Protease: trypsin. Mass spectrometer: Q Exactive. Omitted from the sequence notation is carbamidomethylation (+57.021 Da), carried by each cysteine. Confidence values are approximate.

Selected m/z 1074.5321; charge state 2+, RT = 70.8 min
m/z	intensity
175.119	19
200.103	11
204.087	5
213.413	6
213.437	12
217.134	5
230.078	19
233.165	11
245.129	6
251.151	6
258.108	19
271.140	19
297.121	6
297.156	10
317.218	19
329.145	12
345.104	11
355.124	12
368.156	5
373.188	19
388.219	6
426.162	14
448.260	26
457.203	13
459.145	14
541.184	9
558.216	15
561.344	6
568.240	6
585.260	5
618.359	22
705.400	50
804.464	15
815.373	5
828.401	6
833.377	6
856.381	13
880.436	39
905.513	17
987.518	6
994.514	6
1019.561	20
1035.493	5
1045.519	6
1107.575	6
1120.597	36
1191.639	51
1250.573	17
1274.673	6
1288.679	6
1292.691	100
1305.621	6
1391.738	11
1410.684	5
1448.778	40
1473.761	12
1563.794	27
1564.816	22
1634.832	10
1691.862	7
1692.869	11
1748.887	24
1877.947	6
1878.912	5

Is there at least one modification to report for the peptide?
No modification to report.

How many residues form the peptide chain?
Its length is 23 residues.

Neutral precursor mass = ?
Applying (m/z − 1.00728) × 2 yields 2147.050 Da.

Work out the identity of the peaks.
317.218 is y3 +GLK | 448.260 is y4 +M | 561.344 is y5 +L | 618.359 is y6 +G | 705.400 is y7 +S | 804.464 is y8 +V | 905.513 is y9 +T | 1019.561 is y10 +N | 1120.597 is y11 +T | 1191.639 is y12 +A | 1292.691 is y13 +T | 1391.738 is y14 +V | 1448.778 is y15 +G | 1563.794 is y16 +D | 1634.832 is y17 +A | 1691.862 is y18 +G | 1748.887 is y19 +G | 1877.947 is y20 +E | 271.140 is b3 +AAQ | 457.203 is b5 +EG | 585.260 is b7 +GA | 856.381 is b10 +DGV | 1274.673 is y13-H2O | 568.240 is b7-NH3 | 200.103 is int AQ | 258.108 is int QE | 329.145 is int AQE | 1692.869 is y18 isotope

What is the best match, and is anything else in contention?
AAQEGGADGVTATNTVSGLMGLK
Certainty: almost certain, 99%
Other possibilities: none found

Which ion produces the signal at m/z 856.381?
m/z 856.381 corresponds to b10, i.e. the first 10 residues (AAQEGGADGV), charge 1+.